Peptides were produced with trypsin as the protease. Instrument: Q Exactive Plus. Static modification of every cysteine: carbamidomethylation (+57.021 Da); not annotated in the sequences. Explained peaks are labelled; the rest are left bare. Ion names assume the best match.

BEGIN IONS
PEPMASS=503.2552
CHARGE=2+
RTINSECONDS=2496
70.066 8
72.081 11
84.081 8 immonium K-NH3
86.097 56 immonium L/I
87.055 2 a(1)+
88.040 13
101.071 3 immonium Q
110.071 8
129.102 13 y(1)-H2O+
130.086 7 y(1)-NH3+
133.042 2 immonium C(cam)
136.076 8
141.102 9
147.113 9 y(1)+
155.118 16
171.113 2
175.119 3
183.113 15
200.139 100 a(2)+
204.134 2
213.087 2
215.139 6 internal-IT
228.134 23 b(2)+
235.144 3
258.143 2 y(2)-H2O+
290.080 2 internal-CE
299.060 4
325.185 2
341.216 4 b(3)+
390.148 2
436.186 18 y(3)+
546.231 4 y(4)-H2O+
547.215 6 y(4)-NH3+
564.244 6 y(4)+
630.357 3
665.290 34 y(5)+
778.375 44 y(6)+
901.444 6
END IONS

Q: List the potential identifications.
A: NIITQCEK
Confidence in the match: 99%

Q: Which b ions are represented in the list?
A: b2 and b3.

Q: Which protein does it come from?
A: Heat shock protein 110, putative (PBANKA_1219300, A0A509AQB3), residues 724 to 731.

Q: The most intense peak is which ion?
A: The peak at m/z 200.139 is a(2)+: the first 2 residues (NI), charge 1+, minus CO.

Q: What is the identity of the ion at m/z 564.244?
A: m/z 564.244 is y(4)+: the last 4 residues (QCEK), charge 1+.